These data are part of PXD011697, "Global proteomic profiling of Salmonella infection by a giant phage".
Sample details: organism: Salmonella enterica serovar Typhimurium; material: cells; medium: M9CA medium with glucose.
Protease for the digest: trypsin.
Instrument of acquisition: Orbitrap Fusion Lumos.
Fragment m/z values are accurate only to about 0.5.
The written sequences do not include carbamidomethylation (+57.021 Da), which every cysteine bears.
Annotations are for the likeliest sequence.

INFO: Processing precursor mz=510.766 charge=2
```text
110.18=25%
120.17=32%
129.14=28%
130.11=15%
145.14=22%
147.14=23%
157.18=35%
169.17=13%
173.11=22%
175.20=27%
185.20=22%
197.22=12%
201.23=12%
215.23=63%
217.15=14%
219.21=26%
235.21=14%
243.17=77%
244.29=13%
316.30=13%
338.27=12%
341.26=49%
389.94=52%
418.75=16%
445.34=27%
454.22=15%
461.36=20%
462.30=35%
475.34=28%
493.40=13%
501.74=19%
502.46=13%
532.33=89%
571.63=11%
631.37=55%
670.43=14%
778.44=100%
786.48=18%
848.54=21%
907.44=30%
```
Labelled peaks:
y1+: 175.20
y2+: 338.27
y3+: 475.34
y4+: 532.33
y5+: 631.37
y5++: 316.30
y6+: 778.44
y6++: 389.94
y7+: 907.44
y7++: 454.22
b2+: 243.17
y1-H2O+: 157.18
a2+: 215.23
a4+: 461.36
p-H2O++: 501.74
Imm-H: 110.18
Imm-F: 120.17
Plausible peptides:
1. LEFVGHYR - 99%
Mods: none | Monoisotopic mass: 1019.5189 Da | Matched intensity: 61% | Bonds covered: 7 of 7 | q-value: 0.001 | Observed mass: 1019.517 Da | Order not fixed by the main ion series: none